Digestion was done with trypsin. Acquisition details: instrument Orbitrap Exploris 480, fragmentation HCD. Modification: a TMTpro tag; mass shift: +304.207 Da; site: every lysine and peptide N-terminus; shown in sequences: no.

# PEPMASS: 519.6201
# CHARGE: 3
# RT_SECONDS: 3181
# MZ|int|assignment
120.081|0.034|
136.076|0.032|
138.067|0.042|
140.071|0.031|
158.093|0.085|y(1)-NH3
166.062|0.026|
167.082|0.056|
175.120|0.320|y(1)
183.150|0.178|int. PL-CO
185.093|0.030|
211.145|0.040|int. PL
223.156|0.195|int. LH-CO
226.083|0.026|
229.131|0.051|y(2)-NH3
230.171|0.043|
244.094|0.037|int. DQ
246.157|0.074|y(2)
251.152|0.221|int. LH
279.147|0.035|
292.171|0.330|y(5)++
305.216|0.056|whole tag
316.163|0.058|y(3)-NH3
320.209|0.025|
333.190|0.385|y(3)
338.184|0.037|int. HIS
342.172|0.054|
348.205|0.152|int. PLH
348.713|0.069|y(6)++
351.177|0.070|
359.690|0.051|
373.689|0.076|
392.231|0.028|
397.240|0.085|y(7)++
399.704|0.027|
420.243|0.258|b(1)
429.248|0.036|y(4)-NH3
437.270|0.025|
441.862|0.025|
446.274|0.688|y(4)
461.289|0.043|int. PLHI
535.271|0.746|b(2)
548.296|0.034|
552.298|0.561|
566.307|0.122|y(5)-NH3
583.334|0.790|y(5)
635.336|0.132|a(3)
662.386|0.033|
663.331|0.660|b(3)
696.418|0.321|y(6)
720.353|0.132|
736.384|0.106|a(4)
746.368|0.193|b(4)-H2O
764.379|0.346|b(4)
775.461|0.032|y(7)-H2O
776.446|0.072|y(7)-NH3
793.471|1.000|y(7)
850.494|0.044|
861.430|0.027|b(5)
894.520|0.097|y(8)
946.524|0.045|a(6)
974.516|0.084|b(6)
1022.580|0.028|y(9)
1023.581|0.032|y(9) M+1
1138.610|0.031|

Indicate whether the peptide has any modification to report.
None.

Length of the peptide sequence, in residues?
11 residues long.

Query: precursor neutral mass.
Taking the proton mass 1.00728 off the m/z and then multiplying by 3 gives 1555.838 Da.

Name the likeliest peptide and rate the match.
DDQTPLHISAR, probability 99%

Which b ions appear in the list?
b1, b2, b3, b4, b5 and b6.

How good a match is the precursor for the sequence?
+6.8 ppm, based on a calculated m/z of 519.6166.